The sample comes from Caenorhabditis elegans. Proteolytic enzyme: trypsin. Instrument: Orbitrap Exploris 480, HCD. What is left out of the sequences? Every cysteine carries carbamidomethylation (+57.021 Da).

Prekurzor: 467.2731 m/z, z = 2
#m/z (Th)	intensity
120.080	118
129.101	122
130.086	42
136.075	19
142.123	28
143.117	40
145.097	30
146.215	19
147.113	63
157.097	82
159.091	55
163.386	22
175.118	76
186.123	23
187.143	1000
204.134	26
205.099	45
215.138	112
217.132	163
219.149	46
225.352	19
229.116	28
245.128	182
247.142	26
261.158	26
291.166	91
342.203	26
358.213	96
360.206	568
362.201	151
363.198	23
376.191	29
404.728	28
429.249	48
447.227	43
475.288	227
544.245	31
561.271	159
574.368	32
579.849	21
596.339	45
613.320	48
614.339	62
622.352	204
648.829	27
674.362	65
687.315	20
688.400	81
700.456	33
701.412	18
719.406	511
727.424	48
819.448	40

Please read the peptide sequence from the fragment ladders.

Taking the precursor at m/z 467.2731 with its charge of 2+, we get a neutral mass of 932.532 Da.

y series, C-terminal end first, starting from the mass of water plus a proton (19.018):
y1 147.113: +128.095 = K
y2 204.134: +57.021 = G
y3 291.166: +87.032 = S
y4 362.201: +71.035 = A
y5 475.288: +113.087 = L/I
y6 622.352: +147.064 = F
y7 719.406: +97.054 = P
MH+ minus the last y ion: 214.13 = a gap (could be L/I + T, in either order)

Sequence with mass gaps: {214.13}PFLASGK. L = Leu or Ile.

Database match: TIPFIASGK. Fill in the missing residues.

214.13: TI, 214.132 by calculation
The whole peptide comes to 932.533 Da, against 932.532 measured.

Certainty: 99%
Fragment assignments:
m/z 120.080: F immonium
m/z 129.101: y1-H2O
m/z 130.086: y1-NH3
m/z 147.113: y1
m/z 186.123: y2-H2O
m/z 187.143: a2
m/z 204.134: y2
m/z 215.138: b2
m/z 217.132: PF-CO internal
m/z 245.128: PF internal
m/z 261.158: FI internal
m/z 291.166: y3
m/z 358.213: IPF internal
m/z 360.206: y7 2+
m/z 362.201: y4
m/z 429.249: PFIA internal
m/z 475.288: y5
m/z 622.352: y6
m/z 719.406: y7